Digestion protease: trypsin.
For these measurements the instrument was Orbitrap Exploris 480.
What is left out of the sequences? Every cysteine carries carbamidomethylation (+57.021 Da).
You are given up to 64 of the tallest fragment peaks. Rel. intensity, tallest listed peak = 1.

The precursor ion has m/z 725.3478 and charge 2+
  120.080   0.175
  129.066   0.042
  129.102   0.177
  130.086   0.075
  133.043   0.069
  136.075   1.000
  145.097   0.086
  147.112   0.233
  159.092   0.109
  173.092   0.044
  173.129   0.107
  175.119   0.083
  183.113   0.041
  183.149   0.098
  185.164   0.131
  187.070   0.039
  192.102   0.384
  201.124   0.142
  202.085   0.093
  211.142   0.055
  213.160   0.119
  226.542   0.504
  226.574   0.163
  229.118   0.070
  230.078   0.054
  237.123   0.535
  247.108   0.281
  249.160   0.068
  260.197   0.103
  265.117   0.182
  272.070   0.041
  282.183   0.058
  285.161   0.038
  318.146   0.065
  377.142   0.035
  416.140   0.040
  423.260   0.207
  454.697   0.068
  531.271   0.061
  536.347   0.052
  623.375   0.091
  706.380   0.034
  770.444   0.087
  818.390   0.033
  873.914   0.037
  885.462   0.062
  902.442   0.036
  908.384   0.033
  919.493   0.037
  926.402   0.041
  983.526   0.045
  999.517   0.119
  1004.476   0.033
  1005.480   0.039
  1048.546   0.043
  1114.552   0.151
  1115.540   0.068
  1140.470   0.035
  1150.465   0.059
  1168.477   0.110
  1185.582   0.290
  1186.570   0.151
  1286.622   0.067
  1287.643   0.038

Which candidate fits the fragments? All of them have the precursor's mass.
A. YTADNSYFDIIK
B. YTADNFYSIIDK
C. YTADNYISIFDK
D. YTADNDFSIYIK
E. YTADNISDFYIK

Answer: D, YTADNDFSIYIK. Per candidate, the matched b and y ions number 8 for A, 7 for B, 7 for C, 12 for D and 9 for E.

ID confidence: confident
Ion assignments:
| m/z | ion |
|---|---|
| 120.080 | immonium F |
| 129.102 | y1-H2O |
| 130.086 | y1-NH3 |
| 136.075 | immonium Y |
| 145.097 | int. TA-CO |
| 147.112 | y1 |
| 173.092 | int. TA |
| 173.129 | int. SI-CO |
| 183.113 | int. SI-H2O |
| 187.070 | int. AD |
| 201.124 | int. SI |
| 230.078 | int. DN |
| 237.123 | a2 |
| 247.108 | b2-H2O |
| 260.197 | y2 |
| 265.117 | b2 |
| 318.146 | b3-H2O |
| 377.142 | int. NDF |
| 416.140 | int. ADND |
| 423.260 | y3 |
| 536.347 | y4 |
| 623.375 | y5 |
| 770.444 | y6 |
| 885.462 | y7 |
| 999.517 | y8 |
| 1114.552 | y9 |
| 1185.582 | y10 |
| 1286.622 | y11 |